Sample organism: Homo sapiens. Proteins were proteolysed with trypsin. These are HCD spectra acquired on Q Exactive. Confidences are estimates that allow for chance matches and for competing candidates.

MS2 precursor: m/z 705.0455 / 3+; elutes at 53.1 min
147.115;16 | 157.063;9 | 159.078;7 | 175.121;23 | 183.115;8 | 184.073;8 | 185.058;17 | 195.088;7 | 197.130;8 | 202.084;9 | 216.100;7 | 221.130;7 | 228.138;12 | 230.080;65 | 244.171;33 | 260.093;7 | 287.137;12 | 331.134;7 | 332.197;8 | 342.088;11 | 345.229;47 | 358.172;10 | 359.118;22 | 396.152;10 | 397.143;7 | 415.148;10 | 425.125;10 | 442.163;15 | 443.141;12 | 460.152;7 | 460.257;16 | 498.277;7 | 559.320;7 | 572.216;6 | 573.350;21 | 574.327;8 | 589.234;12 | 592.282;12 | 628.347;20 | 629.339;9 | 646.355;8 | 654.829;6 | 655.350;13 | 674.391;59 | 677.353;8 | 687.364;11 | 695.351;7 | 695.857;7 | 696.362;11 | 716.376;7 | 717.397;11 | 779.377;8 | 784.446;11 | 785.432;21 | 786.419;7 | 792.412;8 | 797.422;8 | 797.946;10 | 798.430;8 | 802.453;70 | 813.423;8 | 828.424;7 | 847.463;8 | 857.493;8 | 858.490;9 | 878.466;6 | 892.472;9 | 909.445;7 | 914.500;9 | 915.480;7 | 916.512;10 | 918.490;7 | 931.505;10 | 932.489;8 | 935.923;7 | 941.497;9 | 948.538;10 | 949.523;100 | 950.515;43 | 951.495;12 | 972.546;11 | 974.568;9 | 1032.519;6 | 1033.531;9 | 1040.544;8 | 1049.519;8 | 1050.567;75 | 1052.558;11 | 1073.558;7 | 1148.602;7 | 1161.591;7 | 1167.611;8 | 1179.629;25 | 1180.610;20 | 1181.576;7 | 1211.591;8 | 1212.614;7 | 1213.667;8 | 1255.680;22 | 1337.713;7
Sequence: unknown
Observed mass: 2112.115 Da